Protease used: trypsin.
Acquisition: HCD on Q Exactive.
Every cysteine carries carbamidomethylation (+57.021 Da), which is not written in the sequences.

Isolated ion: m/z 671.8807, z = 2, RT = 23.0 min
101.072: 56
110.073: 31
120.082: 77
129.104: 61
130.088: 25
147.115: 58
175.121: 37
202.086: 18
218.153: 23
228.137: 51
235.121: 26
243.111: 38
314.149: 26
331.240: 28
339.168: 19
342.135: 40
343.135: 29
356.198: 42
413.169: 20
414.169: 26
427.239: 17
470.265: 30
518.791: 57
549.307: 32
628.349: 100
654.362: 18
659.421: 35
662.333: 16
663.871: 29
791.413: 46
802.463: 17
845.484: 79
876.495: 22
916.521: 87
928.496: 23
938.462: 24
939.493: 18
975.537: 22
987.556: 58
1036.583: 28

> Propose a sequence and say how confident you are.
INQAAGEASAVLAK (0.99)

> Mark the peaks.
147.115 -> y1+, 218.153 -> y2+, 331.240 -> y3+, 659.421 -> y7+, 845.484 -> y9+, 916.521 -> y10+, 987.556 -> y11+, 228.137 -> b2+, 356.198 -> b3+, 427.239 -> b4+, 129.104 -> y1-H2O+, 130.088 -> y1-NH3+, 549.307 -> y12-H2O++, 339.168 -> b3-NH3+, 314.149 -> int(NQA), 101.072 -> immonium Q

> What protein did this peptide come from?
Stomatin-like protein 2, mitochondrial (STOML2, Q9UJZ1), residues 237 to 250.

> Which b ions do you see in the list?
b2, b3 and b4.

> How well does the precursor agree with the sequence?
With a calculated m/z of 671.8699, the error comes to +16.1 ppm.